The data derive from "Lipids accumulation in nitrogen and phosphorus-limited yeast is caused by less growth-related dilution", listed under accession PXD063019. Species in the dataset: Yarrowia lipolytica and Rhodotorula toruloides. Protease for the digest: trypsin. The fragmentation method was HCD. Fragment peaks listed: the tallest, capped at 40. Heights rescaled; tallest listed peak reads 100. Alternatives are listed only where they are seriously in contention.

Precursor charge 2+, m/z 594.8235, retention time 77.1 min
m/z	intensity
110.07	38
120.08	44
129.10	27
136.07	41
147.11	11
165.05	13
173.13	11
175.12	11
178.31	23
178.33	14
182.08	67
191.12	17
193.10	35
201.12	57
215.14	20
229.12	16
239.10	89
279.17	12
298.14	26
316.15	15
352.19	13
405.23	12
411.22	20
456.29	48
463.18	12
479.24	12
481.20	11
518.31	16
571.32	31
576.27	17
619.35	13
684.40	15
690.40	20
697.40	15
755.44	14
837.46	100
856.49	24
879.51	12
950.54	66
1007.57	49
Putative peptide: APVHLTAFLGY, confident, 99%
Modified residues: none
Elemental formula: C58H85N13O14
Theoretical neutral mass: 1187.6339 Da
Mass error: -1.2 ppm
Share of listed intensity explained: 53%
Bonds covered: 7 of 10
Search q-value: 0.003
Termini: one end was not made by the enzyme
Fragment annotation:
immonium H	110.07
immonium F	120.08
immonium Y	136.07
y1	182.08
internal LT	215.14
y2	239.10
y3	352.19
b4	405.23
b5	518.31
b6	619.35
b7	690.40
b8	837.46
b9	950.54
b10	1007.57